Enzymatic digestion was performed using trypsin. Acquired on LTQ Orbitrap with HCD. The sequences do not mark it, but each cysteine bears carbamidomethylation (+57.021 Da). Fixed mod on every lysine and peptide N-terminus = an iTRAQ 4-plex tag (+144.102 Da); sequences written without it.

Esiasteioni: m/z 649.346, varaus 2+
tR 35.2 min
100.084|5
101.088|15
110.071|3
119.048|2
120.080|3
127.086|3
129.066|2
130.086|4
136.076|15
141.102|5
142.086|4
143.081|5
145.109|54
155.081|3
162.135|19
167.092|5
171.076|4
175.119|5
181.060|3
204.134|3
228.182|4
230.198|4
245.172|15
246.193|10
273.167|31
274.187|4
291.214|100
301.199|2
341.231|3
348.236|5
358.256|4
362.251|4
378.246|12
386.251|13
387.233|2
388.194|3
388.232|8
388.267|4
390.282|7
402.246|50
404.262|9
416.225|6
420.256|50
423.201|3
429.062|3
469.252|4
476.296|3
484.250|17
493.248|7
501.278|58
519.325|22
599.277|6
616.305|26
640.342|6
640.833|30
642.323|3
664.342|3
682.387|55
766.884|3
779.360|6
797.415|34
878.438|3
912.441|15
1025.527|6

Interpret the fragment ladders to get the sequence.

With m/z 649.346 and charge 2+, the precursor has a neutral mass of 1296.677 Da.

y ions: C-terminus first, starting mass water plus a proton (19.018):
y1 291.214: +272.196 = K(+144.10)
y2 420.256: +129.042 = E
y3 519.325: +99.069 = V
y4 682.387: +163.062 = Y
y5 797.415: +115.028 = D
y6 912.441: +115.026 = tentatively D
y7 1025.527: +113.086 = L/I
From the final y ion to the whole peptide (MH+): 272.16 = Q with the terminal +144.10

b-ion ladder, read starting at the N-terminus, from a single proton (1.007):
b1 273.167: +272.160 = Q with the terminal +144.10
b2 386.251: +113.084 = L/I
b3 501.278: +115.027 = tentatively D
b4 616.305: +115.027 = D
b5 779.360: +163.055 = Y
b6 878.438: +99.078 = V
Last b ion to MH+ minus water: 401.24 = maybe E + K(+144.10); order not shown

What the steps support is QL<115.027>DYVEK; they leave the rest open. L stands for leucine or isoleucine, which have the same mass.

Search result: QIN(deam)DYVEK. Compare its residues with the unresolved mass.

N(deam) accounts for the 115.027 gap (calc. 115.027).
Peptide mass: 1296.681 Da (calculated).

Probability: 0.99
Fragment ions:
- y1, 291.21
- b3, 501.28
- y4, 682.39
- tag ion, 145.11
- y2, 420.26
- y2-18, 402.25
- y5, 797.42
- b1, 273.17
- p-17^2, 640.83
- b4, 616.31
- y3, 519.33
- b3-17, 484.25
- a1, 245.17
- y6, 912.44
- imm Y, 136.08
- b2, 386.25
- b4-17, 599.28
- b5, 779.36
- p-18^2, 640.34
- y7, 1025.53
- a2, 358.26
- y1-17, 274.19
- b6, 878.44